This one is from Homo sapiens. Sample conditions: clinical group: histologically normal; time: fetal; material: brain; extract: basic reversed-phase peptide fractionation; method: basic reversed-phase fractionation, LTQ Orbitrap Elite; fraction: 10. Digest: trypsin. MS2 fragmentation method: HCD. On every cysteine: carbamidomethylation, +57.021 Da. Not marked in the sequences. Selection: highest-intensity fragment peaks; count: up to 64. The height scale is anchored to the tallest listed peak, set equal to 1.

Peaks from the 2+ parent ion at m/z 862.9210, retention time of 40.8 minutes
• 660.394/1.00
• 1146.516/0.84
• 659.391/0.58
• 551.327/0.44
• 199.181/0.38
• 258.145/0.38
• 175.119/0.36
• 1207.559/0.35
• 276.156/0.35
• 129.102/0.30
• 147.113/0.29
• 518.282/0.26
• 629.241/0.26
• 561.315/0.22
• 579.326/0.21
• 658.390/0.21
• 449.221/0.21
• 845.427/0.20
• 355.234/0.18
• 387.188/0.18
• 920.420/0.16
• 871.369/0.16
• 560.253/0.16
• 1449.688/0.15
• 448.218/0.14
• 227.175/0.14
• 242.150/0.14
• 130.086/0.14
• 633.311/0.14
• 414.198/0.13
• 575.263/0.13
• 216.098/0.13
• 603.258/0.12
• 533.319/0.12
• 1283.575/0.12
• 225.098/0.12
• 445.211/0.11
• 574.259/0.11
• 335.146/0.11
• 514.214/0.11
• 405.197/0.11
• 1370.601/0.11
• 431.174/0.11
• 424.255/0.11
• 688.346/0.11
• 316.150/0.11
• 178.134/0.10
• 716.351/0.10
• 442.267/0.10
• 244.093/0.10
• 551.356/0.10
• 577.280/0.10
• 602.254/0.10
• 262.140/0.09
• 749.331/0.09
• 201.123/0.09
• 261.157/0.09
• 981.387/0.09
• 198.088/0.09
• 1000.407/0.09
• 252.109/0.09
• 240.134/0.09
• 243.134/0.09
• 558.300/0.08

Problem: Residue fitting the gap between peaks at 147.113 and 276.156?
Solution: The match is glutamate (E): gap 129.043, residue mass 129.043.

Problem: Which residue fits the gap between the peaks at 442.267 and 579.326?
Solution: The distance between the peaks is 137.059, which fits the residue mass of histidine (H), 137.059.

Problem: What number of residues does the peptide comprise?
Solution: It contains 15 residues.

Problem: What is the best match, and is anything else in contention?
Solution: {"LIQSHPESAEDLQ(deam)EK": "confident, 99%"}

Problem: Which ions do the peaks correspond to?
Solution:
147.113 y1
276.156 y2
405.197 y3
518.282 y4
633.311 y5
920.420 y8
1146.516 y10
1283.575 y11
1370.601 y12
227.175 b2
355.234 b3
442.267 b4
579.326 b5
1207.559 b11
1449.688 b13
129.102 y1-H2O
130.086 y1-NH3
258.145 y2-H2O
387.188 y3-H2O
424.255 b4-H2O
561.315 b5-H2O
199.181 a2
551.327 a5
198.088 int(QS-H2O)
216.098 int(QS)
225.098 int(SH)
242.150 int(IQ)
243.134 int(LQ(deam))
514.214 int(PESAE)
629.241 int(PESAED)

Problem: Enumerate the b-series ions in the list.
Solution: b2, b3, b4, b5, b11 and b13.

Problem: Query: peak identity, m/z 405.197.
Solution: The peak at m/z 405.197 belongs to y3, i.e. the last 3 residues (QEK), charge 1+.

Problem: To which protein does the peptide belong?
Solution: Spectrin alpha chain, non-erythrocytic 1 (SPTAN1, Q13813), residues 1299 to 1313.

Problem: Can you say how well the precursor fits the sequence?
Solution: The theoretical m/z is 862.9205, which gives an error of +0.6 ppm.